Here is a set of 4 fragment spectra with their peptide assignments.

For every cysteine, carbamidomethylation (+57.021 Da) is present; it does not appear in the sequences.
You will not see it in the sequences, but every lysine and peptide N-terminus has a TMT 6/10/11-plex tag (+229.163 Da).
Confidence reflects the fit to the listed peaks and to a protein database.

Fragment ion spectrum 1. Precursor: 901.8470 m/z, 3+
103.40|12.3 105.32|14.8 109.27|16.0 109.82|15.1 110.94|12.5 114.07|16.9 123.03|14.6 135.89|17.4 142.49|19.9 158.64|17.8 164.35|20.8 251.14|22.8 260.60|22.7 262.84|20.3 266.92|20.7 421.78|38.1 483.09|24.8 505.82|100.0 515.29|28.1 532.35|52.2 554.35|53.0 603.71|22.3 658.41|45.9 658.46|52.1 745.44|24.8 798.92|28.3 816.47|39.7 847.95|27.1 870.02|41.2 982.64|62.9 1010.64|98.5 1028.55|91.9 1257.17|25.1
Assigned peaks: y4 = 658.41, y5 +S = 745.44, y6 +A = 816.47, y8 +PD = 1028.55, y14^2 = 798.92, b2 +AK = 658.46, b4^2 +PS = 421.78, b6 +PA = 1010.64, b6^2 = 505.82, b7^2 +P = 554.35, a6 = 982.64
Candidate: AKPSPAPPPTTTAPDASGPQK
How sure: probable
Close rivals: -
Precursor error: -0.7 ppm; Protein match: Peroxisomal biogenesis factor 19 (PEX19, A0ABI7WXI1)

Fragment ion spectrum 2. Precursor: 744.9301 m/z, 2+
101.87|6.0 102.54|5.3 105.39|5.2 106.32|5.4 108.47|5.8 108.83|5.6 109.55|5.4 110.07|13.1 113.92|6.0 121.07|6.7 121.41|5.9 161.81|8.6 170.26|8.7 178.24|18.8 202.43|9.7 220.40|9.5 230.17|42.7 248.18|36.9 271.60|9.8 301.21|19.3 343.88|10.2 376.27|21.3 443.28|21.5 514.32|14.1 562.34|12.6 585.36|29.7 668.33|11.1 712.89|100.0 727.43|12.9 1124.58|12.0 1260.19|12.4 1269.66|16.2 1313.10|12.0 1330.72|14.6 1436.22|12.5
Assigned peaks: y1 +K = 376.27, b1 +A = 301.21, b3 +AA = 443.28, b4 +A = 514.32, b5 +A = 585.36, b7 +AA = 727.43, intact tag = 230.17
Candidate: AAAAAAAGAGSGGK
How sure: probable
Close rivals: -
Precursor error: -0.4 ppm; Protein match: Solute carrier family 12 member 2 (SLC12A2, A0ABI7YV03)

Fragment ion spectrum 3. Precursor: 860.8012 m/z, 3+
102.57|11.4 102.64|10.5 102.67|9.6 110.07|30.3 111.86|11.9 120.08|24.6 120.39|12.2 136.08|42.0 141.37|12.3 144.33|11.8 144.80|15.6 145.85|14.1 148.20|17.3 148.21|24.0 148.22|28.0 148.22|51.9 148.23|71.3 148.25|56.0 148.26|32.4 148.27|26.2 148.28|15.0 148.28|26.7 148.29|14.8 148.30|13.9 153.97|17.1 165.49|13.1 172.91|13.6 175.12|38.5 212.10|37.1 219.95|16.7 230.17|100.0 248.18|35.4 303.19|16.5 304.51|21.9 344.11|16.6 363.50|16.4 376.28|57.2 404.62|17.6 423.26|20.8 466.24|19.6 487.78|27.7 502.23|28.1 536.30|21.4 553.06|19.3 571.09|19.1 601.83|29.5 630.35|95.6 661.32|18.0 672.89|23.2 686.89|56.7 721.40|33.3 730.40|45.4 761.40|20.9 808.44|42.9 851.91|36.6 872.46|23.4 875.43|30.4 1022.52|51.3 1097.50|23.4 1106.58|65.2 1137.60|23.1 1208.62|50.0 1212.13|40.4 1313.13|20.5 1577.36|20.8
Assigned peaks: y1 +R = 175.12, y3 +YQ = 466.24, y9 = 1022.52, y11 +SV = 1208.62, b3^2 +EKE = 423.26, b4^2 +E = 487.78, b6^2 +VE = 601.83, b7^2 +G = 630.35, b8^2 +I = 686.89, b9^2 +S = 730.40, b11^2 +VG = 808.44, b9-H2O^2 = 721.40, imm(Y) = 136.08, intact tag = 230.17
Candidate: EKEEVEGISVGAILSDYQR
How sure: confident
Close rivals: -
Precursor error: -1.2 ppm; Protein match: Diphthine--ammonia ligase (DPH6, A0ABI7ZJY0)

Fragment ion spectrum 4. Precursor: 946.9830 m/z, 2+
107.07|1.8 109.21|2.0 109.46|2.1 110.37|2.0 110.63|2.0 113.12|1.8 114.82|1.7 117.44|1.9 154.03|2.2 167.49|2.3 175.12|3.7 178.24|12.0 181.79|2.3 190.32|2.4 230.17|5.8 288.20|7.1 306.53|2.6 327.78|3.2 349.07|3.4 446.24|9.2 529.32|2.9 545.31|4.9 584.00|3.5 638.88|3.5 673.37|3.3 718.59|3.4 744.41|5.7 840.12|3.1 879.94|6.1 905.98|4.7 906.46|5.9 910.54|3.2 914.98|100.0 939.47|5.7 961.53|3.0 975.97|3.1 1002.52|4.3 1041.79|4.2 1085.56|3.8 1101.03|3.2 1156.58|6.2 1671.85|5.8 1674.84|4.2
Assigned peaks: y1 +R = 175.12, y2 +L = 288.20, y9 = 1002.52, b2 +SE = 446.24, b3 +V = 545.31, b4 +Q = 673.37, b5 +A = 744.41, y10-CH4SO = 1085.56, y11-CH4SO = 1156.58, p-CH4SO^2 = 914.98, intact tag = 230.17
Candidate: SEVQAM[+15.9949]LGQSAEELR
How sure: probable
Close rivals: -
Precursor error: +0.1 ppm; Protein match: Apolipoprotein E (NOP53, A0ABI7Y5R7)

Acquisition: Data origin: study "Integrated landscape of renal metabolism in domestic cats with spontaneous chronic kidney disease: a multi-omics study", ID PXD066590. Species sampled: Felis catus. Proteins were proteolysed with trypsin. The mass spectrometer used for acquisition was Orbitrap Fusion Lumos.